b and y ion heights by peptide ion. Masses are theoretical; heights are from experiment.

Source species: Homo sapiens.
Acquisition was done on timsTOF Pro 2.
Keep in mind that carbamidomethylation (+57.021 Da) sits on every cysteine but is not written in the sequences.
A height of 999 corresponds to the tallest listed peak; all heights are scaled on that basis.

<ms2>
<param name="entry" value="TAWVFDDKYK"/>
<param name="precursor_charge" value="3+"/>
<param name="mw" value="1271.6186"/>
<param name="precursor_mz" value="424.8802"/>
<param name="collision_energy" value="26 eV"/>
<msms>
  <ion mz="310.176" rel_int="166" label="y2"/>
  <ion mz="408.200" rel_int="494" label="y6^2"/>
  <ion mz="438.271" rel_int="375" label="y3"/>
  <ion mz="550.774" rel_int="411" label="y8^2"/>
  <ion mz="553.298" rel_int="307" label="y4"/>
  <ion mz="668.325" rel_int="458" label="y5"/>
  <ion mz="815.393" rel_int="999" label="y6"/>
  <ion mz="835.362" rel_int="104" label="b7"/>
  <ion mz="914.462" rel_int="734" label="y7"/>
</msms>
</ms2>

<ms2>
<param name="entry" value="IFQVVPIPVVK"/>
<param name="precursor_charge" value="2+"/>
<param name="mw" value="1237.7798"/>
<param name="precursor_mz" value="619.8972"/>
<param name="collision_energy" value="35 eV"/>
<msms>
  <ion mz="261.160" rel_int="285" label="b2"/>
  <ion mz="389.218" rel_int="319" label="b3"/>
  <ion mz="442.302" rel_int="999" label="y4"/>
  <ion mz="488.287" rel_int="333" label="b4"/>
  <ion mz="652.439" rel_int="699" label="y6"/>
  <ion mz="684.408" rel_int="48" label="b6"/>
  <ion mz="751.508" rel_int="176" label="y7"/>
  <ion mz="850.576" rel_int="371" label="y8"/>
  <ion mz="978.635" rel_int="109" label="y9"/>
  <ion mz="1125.703" rel_int="90" label="y10"/>
</msms>
</ms2>

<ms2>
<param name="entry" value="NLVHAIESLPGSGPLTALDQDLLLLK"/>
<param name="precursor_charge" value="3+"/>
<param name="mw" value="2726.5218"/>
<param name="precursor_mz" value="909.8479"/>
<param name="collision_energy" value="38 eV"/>
<msms>
  <ion mz="228.134" rel_int="80" label="b2"/>
  <ion mz="486.365" rel_int="778" label="y4"/>
  <ion mz="621.869" rel_int="999" label="y11^2"/>
  <ion mz="638.338" rel_int="787" label="b13^2"/>
  <ion mz="793.930" rel_int="928" label="b16^2"/>
  <ion mz="842.535" rel_int="725" label="y7"/>
  <ion mz="864.457" rel_int="451" label="b8"/>
  <ion mz="876.001" rel_int="813" label="y17^2"/>
  <ion mz="957.562" rel_int="575" label="y8"/>
  <ion mz="976.059" rel_int="619" label="y19^2"/>
  <ion mz="977.541" rel_int="752" label="b9"/>
  <ion mz="1070.646" rel_int="354" label="y9"/>
  <ion mz="1074.594" rel_int="486" label="b10"/>
  <ion mz="1141.683" rel_int="177" label="y10"/>
  <ion mz="1178.131" rel_int="521" label="b23^2"/>
  <ion mz="1242.730" rel_int="849" label="y11"/>
</msms>
</ms2>

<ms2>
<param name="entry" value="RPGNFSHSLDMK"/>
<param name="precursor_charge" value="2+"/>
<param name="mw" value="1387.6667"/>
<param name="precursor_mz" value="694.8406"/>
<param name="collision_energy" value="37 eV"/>
<msms>
  <ion mz="393.180" rel_int="919" label="y3"/>
  <ion mz="425.226" rel_int="838" label="b4"/>
  <ion mz="572.294" rel_int="620" label="b5"/>
  <ion mz="659.326" rel_int="276" label="b6"/>
  <ion mz="796.385" rel_int="678" label="b7"/>
  <ion mz="883.417" rel_int="999" label="b8"/>
  <ion mz="1111.528" rel_int="620" label="b10"/>
  <ion mz="1242.568" rel_int="551" label="b11"/>
</msms>
</ms2>

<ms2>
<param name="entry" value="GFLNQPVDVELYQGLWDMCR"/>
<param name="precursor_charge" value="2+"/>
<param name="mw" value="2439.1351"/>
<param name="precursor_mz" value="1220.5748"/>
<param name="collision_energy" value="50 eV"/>
<msms>
  <ion mz="335.150" rel_int="799" label="y2"/>
  <ion mz="466.190" rel_int="742" label="y3"/>
  <ion mz="937.402" rel_int="799" label="y7"/>
  <ion mz="1065.460" rel_int="999" label="y8"/>
  <ion mz="1673.853" rel_int="485" label="b15"/>
  <ion mz="1684.746" rel_int="471" label="y13"/>
</msms>
</ms2>

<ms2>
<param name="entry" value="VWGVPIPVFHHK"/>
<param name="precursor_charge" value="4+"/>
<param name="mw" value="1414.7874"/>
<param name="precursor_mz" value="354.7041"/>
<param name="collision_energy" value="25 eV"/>
<msms>
  <ion mz="286.155" rel_int="556" label="b2"/>
  <ion mz="343.176" rel_int="999" label="b3"/>
  <ion mz="421.231" rel_int="954" label="y3"/>
  <ion mz="442.245" rel_int="829" label="b4"/>
  <ion mz="568.299" rel_int="738" label="y4"/>
  <ion mz="667.367" rel_int="942" label="y5"/>
  <ion mz="764.420" rel_int="647" label="y6"/>
</msms>
</ms2>

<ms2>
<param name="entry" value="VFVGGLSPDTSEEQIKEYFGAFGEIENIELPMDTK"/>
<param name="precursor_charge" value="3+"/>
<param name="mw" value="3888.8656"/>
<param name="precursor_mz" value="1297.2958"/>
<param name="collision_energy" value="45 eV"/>
<msms>
  <ion mz="573.340" rel_int="890" label="b6"/>
  <ion mz="591.281" rel_int="281" label="y5"/>
  <ion mz="660.372" rel_int="500" label="b7"/>
  <ion mz="704.365" rel_int="148" label="y6"/>
  <ion mz="757.424" rel_int="531" label="b8"/>
  <ion mz="818.400" rel_int="562" label="y14^2"/>
  <ion mz="833.407" rel_int="445" label="y7"/>
  <ion mz="990.483" rel_int="648" label="b18^2"/>
  <ion mz="1060.534" rel_int="500" label="y9"/>
  <ion mz="1064.018" rel_int="320" label="b19^2"/>
  <ion mz="1128.047" rel_int="663" label="b21^2"/>
  <ion mz="1166.064" rel_int="999" label="y20^2"/>
  <ion mz="1201.581" rel_int="835" label="b22^2"/>
  <ion mz="1351.157" rel_int="367" label="y23^2"/>
  <ion mz="1529.240" rel_int="414" label="b28^2"/>
  <ion mz="1559.759" rel_int="320" label="b15"/>
  <ion mz="1593.761" rel_int="679" label="b29^2"/>
  <ion mz="1615.758" rel_int="445" label="y28^2"/>
</msms>
</ms2>

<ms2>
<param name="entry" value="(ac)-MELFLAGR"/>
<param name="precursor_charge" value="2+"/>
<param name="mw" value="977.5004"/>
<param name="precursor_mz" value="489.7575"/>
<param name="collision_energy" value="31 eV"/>
<msms>
  <ion mz="303.101" rel_int="235" label="b2"/>
  <ion mz="303.178" rel_int="194" label="y3"/>
  <ion mz="416.185" rel_int="123" label="b3"/>
  <ion mz="416.262" rel_int="525" label="y4"/>
  <ion mz="563.330" rel_int="999" label="y5"/>
  <ion mz="676.337" rel_int="94" label="b5"/>
  <ion mz="676.414" rel_int="298" label="y6"/>
  <ion mz="805.457" rel_int="554" label="y7"/>
</msms>
</ms2>

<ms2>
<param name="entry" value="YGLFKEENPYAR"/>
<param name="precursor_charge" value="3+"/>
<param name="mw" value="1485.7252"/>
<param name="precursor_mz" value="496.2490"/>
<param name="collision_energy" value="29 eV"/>
<msms>
  <ion mz="409.219" rel_int="403" label="y3"/>
  <ion mz="503.751" rel_int="596" label="y8^2"/>
  <ion mz="506.272" rel_int="837" label="y4"/>
  <ion mz="577.285" rel_int="999" label="y9^2"/>
  <ion mz="620.315" rel_int="632" label="y5"/>
  <ion mz="662.338" rel_int="283" label="y11^2"/>
  <ion mz="738.382" rel_int="120" label="b6"/>
  <ion mz="749.358" rel_int="433" label="y6"/>
  <ion mz="878.400" rel_int="813" label="y7"/>
  <ion mz="1006.495" rel_int="361" label="y8"/>
</msms>
</ms2>

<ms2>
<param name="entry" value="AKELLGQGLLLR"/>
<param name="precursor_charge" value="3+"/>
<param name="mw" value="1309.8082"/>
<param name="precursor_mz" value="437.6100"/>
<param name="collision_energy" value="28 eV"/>
<msms>
  <ion mz="288.203" rel_int="263" label="y2"/>
  <ion mz="329.182" rel_int="230" label="b3"/>
  <ion mz="399.229" rel_int="266" label="b8^2"/>
  <ion mz="401.287" rel_int="976" label="y3"/>
  <ion mz="442.266" rel_int="551" label="b4"/>
  <ion mz="512.313" rel_int="331" label="b10^2"/>
  <ion mz="514.371" rel_int="733" label="y4"/>
  <ion mz="555.350" rel_int="616" label="b5"/>
  <ion mz="556.345" rel_int="146" label="y10^2"/>
  <ion mz="571.393" rel_int="999" label="y5"/>
  <ion mz="612.372" rel_int="396" label="b6"/>
  <ion mz="620.393" rel_int="217" label="y11^2"/>
  <ion mz="699.451" rel_int="221" label="y6"/>
  <ion mz="740.430" rel_int="198" label="b7"/>
  <ion mz="756.473" rel_int="298" label="y7"/>
  <ion mz="797.452" rel_int="230" label="b8"/>
  <ion mz="869.557" rel_int="149" label="y8"/>
  <ion mz="982.641" rel_int="204" label="y9"/>
</msms>
</ms2>

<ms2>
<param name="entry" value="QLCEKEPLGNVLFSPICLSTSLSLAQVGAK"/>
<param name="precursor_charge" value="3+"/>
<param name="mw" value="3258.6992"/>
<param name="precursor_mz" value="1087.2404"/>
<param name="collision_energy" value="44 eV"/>
<msms>
  <ion mz="218.150" rel_int="434" label="y2"/>
  <ion mz="374.240" rel_int="546" label="y4"/>
  <ion mz="634.819" rel_int="316" label="b11^2"/>
  <ion mz="686.420" rel_int="633" label="y7"/>
  <ion mz="691.361" rel_int="68" label="b12^2"/>
  <ion mz="764.895" rel_int="56" label="b13^2"/>
  <ion mz="773.452" rel_int="465" label="y8"/>
  <ion mz="788.361" rel_int="397" label="b6"/>
  <ion mz="808.411" rel_int="931" label="b14^2"/>
  <ion mz="822.953" rel_int="490" label="y16^2"/>
  <ion mz="866.469" rel_int="509" label="y17^2"/>
  <ion mz="886.536" rel_int="273" label="y9"/>
  <ion mz="940.003" rel_int="56" label="y18^2"/>
  <ion mz="973.568" rel_int="372" label="y10"/>
  <ion mz="998.498" rel_int="428" label="b8"/>
  <ion mz="1050.037" rel_int="999" label="b18^2"/>
  <ion mz="1074.615" rel_int="273" label="y11"/>
  <ion mz="1161.647" rel_int="341" label="y12"/>
  <ion mz="1169.562" rel_int="348" label="b10"/>
  <ion mz="1187.593" rel_int="527" label="b21^2"/>
  <ion mz="1274.731" rel_int="124" label="y13"/>
  <ion mz="1287.651" rel_int="428" label="b23^2"/>
  <ion mz="1381.714" rel_int="292" label="b12"/>
  <ion mz="1615.815" rel_int="372" label="b14"/>
</msms>
</ms2>